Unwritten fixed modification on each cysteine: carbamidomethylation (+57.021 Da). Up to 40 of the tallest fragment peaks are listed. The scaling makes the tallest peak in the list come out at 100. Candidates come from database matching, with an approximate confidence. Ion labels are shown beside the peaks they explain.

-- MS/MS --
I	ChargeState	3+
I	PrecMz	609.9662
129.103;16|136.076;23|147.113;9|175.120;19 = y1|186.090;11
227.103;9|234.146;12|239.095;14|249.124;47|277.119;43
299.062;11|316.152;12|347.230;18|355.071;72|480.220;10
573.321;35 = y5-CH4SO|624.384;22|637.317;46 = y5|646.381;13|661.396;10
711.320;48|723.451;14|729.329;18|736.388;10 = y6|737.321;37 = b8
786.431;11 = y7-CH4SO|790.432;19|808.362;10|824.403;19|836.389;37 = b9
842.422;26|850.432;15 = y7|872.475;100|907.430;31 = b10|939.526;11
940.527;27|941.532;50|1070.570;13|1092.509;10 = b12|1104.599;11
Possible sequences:
  GEAAHEAAVAANVAM(ox)LMR [0.50]
  GEAAHEAAVAANVAMLM(ox)R [0.40]
The fragments leave the site open.
Protein match: Anthranilate phosphoribosyltransferase (trpD, A0A6S5JSK4)
Precursor neutral mass: 1826.877 Da

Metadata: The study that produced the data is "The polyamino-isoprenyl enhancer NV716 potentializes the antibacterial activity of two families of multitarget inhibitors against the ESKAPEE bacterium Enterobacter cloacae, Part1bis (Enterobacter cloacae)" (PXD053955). Sample: Enterobacter cloacae. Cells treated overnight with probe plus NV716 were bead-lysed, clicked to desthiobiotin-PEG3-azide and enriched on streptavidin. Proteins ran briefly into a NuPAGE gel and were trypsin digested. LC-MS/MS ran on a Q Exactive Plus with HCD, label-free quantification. Recorded for this sample: strain: ATCC 23355; material: cell lysate; extract: streptavidin enrichment of click-labelled proteins. Peptides were produced with trypsin as the protease. These spectra were measured on Q Exactive Plus. Charge deconvolution was applied to those fragments whose charge was readable.